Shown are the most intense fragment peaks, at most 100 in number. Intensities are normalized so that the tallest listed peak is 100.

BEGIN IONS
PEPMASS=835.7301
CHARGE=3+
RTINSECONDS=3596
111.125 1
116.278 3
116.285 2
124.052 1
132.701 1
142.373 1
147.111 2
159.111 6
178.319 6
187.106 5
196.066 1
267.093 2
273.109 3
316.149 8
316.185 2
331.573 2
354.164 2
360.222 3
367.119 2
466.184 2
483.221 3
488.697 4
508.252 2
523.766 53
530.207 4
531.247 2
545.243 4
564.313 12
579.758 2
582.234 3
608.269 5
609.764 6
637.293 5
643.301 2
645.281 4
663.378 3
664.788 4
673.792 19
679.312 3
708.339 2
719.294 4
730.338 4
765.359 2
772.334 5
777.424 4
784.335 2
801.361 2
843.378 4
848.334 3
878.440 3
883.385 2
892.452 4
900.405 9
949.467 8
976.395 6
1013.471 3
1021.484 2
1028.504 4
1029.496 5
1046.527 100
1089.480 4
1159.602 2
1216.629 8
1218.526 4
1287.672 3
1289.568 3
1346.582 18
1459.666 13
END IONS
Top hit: SVE[-18.0106]M[+15.9949]HHEQLEAGLPGDNVGFNVK
Conf.: very low
Alternatives: SVEM[+15.9949]HHE[-18.0106]QLEAGLPGDNVGFNVK - very low; SVE[-18.0106]MH[+15.9949]HEQLEAGLPGDNVGFNVK - very low
These differ only in where the modification sits.
Observed mass: 2504.168 Da
Peak assignments for the first candidate:
147.111: y1
159.111: a2
187.106: b2
360.222: y3
483.221: int(PGDNV)
488.697: b8 2+
508.252: int(HEQL)
523.766: y10 2+
545.243: b9 2+
564.313: y5
582.234: b5
609.764: b10 2+
645.281: b11 2+
663.378: y6
664.788: b12-H2O 2+
673.792: b12 2+
719.294: b6
730.338: b13 2+
777.424: y7
784.335: b7-CH4SO
848.334: b7
892.452: y8
949.467: y9
976.395: b8
1028.504: y10-H2O
1029.496: y10-NH3
1046.527: y10
1089.480: b9
1159.602: y11
1216.629: y12
1218.526: b10
1287.672: y13
1289.568: b11
1346.582: b12
1459.666: b13

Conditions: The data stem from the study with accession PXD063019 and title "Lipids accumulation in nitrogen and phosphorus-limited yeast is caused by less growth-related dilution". Species in the dataset: Yarrowia lipolytica and Rhodotorula toruloides. Conditions of this sample: strain: IFO0880; material: cells; method: label-free data-dependent acquisition, Orbitrap Fusion Lumos. Digestion protease: trypsin. Fragmentation by HCD.